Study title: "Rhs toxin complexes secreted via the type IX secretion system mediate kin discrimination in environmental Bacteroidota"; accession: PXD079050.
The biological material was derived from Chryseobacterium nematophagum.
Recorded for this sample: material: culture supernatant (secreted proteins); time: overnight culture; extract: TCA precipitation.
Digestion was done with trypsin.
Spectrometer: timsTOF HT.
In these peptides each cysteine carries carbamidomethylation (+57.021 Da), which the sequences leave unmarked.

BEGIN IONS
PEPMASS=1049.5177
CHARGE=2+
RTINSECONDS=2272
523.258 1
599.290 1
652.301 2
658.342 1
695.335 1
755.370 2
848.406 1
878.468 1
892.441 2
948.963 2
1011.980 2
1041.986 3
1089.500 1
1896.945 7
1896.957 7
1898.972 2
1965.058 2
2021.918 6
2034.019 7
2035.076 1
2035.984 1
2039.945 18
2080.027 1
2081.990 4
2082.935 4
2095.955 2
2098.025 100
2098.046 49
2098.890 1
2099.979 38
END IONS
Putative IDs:
* SNPELMQKYELLEM(+15.99)QTK - high, 90%
PTMs: oxidation on M14
Chemical formula: C90H148N22O31S2
Calculated monoisotopic mass: 2097.0122 Da
Explained intensity: 42%
Bond coverage: 4 of 16
Protein's organism: Chryseobacterium nematophagum
Precursor neutral mass: 2097.021 Da
Residues the ladder does not order: S1-N2, P3-E10, M14-K17
Ion assignments: 2098.025 = p, 1896.945 = y15, 948.963 = y15++, 652.301 = y5, 878.468 = y7, 523.258 = y4